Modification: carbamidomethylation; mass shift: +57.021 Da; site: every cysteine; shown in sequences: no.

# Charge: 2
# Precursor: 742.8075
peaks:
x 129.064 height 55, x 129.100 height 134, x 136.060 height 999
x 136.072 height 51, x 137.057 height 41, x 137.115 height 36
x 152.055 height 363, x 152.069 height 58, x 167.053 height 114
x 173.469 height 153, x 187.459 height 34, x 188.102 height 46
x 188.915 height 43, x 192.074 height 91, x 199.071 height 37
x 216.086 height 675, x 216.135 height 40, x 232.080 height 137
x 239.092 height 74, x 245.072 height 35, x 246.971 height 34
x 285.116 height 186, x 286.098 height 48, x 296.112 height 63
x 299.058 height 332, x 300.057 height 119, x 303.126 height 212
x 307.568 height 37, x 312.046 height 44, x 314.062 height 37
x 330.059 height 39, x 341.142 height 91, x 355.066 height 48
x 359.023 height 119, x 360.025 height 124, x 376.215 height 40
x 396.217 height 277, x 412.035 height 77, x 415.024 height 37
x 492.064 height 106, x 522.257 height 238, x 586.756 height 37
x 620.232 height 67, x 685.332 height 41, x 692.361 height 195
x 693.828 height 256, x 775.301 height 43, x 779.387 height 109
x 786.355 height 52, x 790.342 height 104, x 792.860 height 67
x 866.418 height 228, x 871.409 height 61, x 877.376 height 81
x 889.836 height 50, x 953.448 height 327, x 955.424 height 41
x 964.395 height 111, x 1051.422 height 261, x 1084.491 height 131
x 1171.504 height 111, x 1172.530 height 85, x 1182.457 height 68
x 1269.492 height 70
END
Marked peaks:
| m/z | ion |
|---|---|
| 396.217 | y3 |
| 620.232 | y5 |
| 790.342 | y7 |
| 877.376 | y8 |
| 964.395 | y9 |
| 1051.422 | y10 |
| 1182.457 | y11 |
| 1269.492 | y12 |
| 303.126 | b3 |
| 522.257 | y5-H3PO4 |
| 692.361 | y7-H3PO4 |
| 779.387 | y8-H3PO4 |
| 866.418 | y9-H3PO4 |
| 953.448 | y10-H3PO4 |
| 1084.491 | y11-H3PO4 |
| 1171.504 | y12-H3PO4 |
| 199.071 | b2-NH3 |
| 285.116 | b3-H2O |
| 286.098 | b3-NH3 |
| 188.102 | a2 |
Peptide: TNSMSSSGLGS(ph)PNR(+10), very high
Modified residues: phosphorylation on S11 and a heavy SILAC label on R14 | Chemical formula: C47[13C]6H92N15[15N]4O26PS | Precursor mass error: +0.2 ppm | Matched intensity: 36% | Taxon: Homo sapiens | Neutral mass: 1483.600 Da | Order not fixed by the main ion series: T1-N2, G8-L9, G10-S11, P12-R14

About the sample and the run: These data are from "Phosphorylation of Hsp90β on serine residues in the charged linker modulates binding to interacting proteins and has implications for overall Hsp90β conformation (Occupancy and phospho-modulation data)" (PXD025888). This sample is of Homo sapiens origin. The mass spectrometer used for acquisition was Orbitrap Fusion.